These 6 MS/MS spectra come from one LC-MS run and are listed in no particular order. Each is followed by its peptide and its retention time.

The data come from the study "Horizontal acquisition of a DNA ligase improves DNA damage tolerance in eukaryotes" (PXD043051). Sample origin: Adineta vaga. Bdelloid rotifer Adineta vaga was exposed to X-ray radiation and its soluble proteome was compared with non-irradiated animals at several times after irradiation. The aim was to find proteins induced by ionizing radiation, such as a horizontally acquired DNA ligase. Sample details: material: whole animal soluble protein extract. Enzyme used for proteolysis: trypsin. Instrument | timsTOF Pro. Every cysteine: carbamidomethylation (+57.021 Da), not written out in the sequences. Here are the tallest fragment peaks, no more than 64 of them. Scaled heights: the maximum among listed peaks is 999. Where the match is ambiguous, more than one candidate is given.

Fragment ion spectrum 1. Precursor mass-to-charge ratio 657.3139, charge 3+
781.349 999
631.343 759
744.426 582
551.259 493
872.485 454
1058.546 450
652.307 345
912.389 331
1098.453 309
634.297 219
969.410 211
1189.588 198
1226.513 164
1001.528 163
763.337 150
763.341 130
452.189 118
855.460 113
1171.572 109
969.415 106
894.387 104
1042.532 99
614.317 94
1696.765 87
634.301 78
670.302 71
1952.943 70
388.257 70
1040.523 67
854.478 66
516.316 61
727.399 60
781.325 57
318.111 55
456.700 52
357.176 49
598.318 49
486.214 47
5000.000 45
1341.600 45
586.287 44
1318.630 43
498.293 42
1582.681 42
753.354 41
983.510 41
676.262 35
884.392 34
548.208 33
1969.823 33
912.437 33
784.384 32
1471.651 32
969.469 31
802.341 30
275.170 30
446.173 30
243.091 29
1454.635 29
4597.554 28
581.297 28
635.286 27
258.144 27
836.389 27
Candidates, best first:
1. HQDAVTEMGEQIDQLQK (0.99)
Labelled peaks: 258.144 (y(2)-17) | 275.170 (y(2)) | 318.111 (int EMG) | 357.176 (int QID) | 388.257 (y(3)) | 446.173 (int MGEQ) | 452.189 (b(4)) | 456.700 (b(8)^2) | 516.316 (y(4)) | 551.259 (b(5)) | 586.287 (y(10)-18^2) | 614.317 (y(5)-17) | 631.343 (y(5)) | 634.297 (b(6)-18) | 635.286 (b(6)-17) | 652.307 (b(6)) | 670.302 (b(12)^2) | 727.399 (y(6)-17) | 744.426 (y(6)) | 753.354 (a(7)) | 763.337 (b(7)-18) | 781.349 (b(7)) | 854.478 (y(7)-18) | 855.460 (y(7)-17) | 872.485 (y(7)) | 884.392 (a(8)) | 894.387 (b(8)-18) | 912.389 (b(8)) | 969.410 (b(9)) | 983.510 (y(8)-18) | 1001.528 (y(8)) | 1058.546 (y(9)) | 1098.453 (b(10)) | 1171.572 (y(10)-18) | 1189.588 (y(10)) | 1226.513 (b(11)) | 1318.630 (y(11)) | 1454.635 (b(13)) | 1582.681 (b(14))
Elution time: 50.8 minutes

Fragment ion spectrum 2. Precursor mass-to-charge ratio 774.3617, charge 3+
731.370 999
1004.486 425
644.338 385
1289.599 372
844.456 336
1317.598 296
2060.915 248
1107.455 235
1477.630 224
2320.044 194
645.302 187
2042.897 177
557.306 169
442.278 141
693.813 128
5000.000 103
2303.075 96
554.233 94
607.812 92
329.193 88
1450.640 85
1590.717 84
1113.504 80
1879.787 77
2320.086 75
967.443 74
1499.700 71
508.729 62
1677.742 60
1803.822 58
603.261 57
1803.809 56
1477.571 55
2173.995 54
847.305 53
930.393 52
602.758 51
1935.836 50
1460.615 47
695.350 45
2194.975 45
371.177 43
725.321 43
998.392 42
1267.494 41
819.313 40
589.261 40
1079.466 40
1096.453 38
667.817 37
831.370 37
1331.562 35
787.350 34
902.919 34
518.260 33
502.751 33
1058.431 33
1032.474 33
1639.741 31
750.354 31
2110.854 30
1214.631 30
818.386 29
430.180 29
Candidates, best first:
1. FLQEYHECPICISSDIPGR (0.99)
Labelled peaks: 329.193 (y(3)) | 371.177 (int CPI) | 442.278 (y(4)) | 502.751 (y(9)^2) | 518.260 (b(4)) | 554.233 (b(8)^2) | 557.306 (y(5)) | 602.758 (b(9)^2) | 603.261 (b(9)^2 iso1) | 607.812 (y(11)^2) | 644.338 (y(6)) | 731.370 (y(7)) | 787.350 (b(12)-17^2) | 818.386 (b(6)) | 844.456 (y(8)) | 930.393 (b(7)-17) | 1004.486 (y(9)) | 1079.466 (a(8)) | 1107.455 (b(8)) | 1214.631 (y(11)) | 1289.599 (a(10)) | 1317.598 (b(10)) | 1460.615 (b(11)-17) | 1477.630 (b(11)) | 1590.717 (b(12)) | 1677.742 (b(13)) | 1803.809 (y(15)) | 1879.787 (b(15)) | 2042.897 (y(17)-18) | 2060.915 (y(17)) | 2173.995 (y(18))
Elution time: 61.0 minutes

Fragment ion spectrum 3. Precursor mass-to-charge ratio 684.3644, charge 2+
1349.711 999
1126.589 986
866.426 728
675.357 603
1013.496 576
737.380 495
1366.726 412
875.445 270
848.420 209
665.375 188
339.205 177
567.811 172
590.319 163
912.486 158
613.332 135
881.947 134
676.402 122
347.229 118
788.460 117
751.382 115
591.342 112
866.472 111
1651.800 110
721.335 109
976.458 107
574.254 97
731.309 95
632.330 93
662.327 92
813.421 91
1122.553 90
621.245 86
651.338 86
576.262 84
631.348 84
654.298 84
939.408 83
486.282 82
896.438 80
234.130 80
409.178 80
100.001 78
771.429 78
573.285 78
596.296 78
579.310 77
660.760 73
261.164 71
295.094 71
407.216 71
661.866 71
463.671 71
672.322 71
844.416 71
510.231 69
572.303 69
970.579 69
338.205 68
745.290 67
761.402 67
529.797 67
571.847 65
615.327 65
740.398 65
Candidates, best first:
1. QILFEFDQTVK (0.99)
Labelled peaks: 338.205 (b(3)-17) | 347.229 (y(3)) | 572.303 (y(5)-18) | 573.285 (y(5)-17) | 590.319 (y(5)) | 613.332 (b(5)-18) | 631.348 (b(5)) | 675.357 (prec-18^2) | 737.380 (y(6)) | 761.402 (b(6)-17) | 848.420 (y(7)-18) | 866.426 (y(7)) | 875.445 (b(7)-18) | 1013.496 (y(8)) | 1122.553 (b(9)) | 1126.589 (y(9))
Elution time: 67.1 minutes

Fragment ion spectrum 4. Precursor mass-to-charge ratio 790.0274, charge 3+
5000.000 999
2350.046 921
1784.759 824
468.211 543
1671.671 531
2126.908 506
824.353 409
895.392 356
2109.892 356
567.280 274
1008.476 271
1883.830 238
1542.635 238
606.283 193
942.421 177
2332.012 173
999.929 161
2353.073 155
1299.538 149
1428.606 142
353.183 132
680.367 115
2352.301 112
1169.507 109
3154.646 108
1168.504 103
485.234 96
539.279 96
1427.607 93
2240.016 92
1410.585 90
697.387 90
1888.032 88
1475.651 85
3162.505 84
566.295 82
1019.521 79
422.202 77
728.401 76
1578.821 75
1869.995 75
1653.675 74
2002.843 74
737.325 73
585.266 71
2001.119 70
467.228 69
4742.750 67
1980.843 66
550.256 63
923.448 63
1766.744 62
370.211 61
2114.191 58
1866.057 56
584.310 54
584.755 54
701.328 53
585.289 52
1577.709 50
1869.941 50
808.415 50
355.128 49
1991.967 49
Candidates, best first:
1. QLQDVIEDQMCLASMHYMR (0.99)
Labelled peaks: 353.183 (b(3)-17) | 370.211 (b(3)) | 467.228 (b(4)-18) | 468.211 (b(4)-17) | 485.234 (b(4)) | 566.295 (b(5)-18) | 567.280 (b(5)-17) | 584.310 (b(5)) | 584.755 (y(9)^2) | 606.283 (y(4)) | 680.367 (b(6)-17) | 697.387 (b(6)) | 737.325 (y(5)) | 808.415 (b(7)-18) | 824.353 (y(6)) | 895.392 (y(7)) | 923.448 (b(8)-18) | 942.421 (y(15)^2) | 999.929 (y(16)^2) | 1008.476 (y(8)) | 1168.504 (y(9)) | 1169.507 (y(9) iso1) | 1299.538 (y(10)) | 1410.585 (y(11)-17) | 1427.607 (y(11)) | 1428.606 (y(11) iso1) | 1542.635 (y(12)) | 1653.675 (y(13)-18) | 1671.671 (y(13)) | 1766.744 (y(14)-18) | 1784.759 (y(14)) | 1883.830 (y(15)) | 1980.843 (y(16)-18) | 2109.892 (y(17)-17) | 2126.908 (y(17)) | 2240.016 (y(18))
Elution time: 77.3 minutes

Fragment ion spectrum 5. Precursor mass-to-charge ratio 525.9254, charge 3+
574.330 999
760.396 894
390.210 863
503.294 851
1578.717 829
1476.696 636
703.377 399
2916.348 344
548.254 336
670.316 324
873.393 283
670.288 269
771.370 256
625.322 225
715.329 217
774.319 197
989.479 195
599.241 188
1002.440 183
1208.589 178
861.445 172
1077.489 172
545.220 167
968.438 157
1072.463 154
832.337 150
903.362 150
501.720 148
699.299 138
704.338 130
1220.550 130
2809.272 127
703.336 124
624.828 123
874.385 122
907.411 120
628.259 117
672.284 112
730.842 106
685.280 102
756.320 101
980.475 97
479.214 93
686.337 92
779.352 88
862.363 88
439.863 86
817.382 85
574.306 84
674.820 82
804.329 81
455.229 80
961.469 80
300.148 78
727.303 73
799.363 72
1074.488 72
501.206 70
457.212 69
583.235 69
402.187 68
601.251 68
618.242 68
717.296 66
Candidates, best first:
1. VAGKDDETGEALSQR (0.99)
Labelled peaks: 390.210 (y(3)) | 501.720 (b(10)^2) | 503.294 (y(4)) | 574.330 (y(5)) | 674.820 (y(12)^2) | 686.337 (y(6)-17) | 703.336 (y(13)^2) | 703.377 (y(6)) | 715.329 (b(7)) | 760.396 (y(7)) | 861.445 (y(8)) | 873.393 (b(9)) | 1002.440 (b(10)) | 1220.550 (y(11)) | 1476.696 (y(14))
Elution time: 14.7 minutes

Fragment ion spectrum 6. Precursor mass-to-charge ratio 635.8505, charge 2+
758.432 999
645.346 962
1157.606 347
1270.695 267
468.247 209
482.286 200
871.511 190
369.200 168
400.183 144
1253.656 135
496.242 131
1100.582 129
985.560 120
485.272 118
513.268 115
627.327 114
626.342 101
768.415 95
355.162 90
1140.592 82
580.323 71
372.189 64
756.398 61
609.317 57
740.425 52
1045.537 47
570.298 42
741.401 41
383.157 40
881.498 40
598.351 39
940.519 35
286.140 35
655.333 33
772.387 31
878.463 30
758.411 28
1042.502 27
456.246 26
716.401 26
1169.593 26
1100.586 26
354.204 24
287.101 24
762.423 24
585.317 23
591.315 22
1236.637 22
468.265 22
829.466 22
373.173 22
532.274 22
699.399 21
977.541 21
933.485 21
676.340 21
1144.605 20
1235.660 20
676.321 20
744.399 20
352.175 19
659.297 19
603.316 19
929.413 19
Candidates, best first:
1. IGDNLLYLGHR (0.99)
Labelled peaks: 286.140 (b(3)) | 287.101 (int GDN) | 352.175 (y(3)-17) | 369.200 (y(3)) | 372.189 (a(4)) | 383.157 (b(4)-17) | 400.183 (b(4)) | 456.246 (int DNLL) | 482.286 (y(4)) | 485.272 (a(5)) | 496.242 (b(5)-17) | 513.268 (b(5)) | 570.298 (y(10)-18^2) | 645.346 (y(5)) | 741.401 (y(6)-17) | 758.432 (y(6)) | 772.387 (b(7)-17) | 871.511 (y(7)) | 985.560 (y(8)) | 1100.586 (y(9)) | 1140.592 (y(10)-17) | 1157.606 (y(10)) | 1270.695 (prec)
Elution time: 46.3 minutes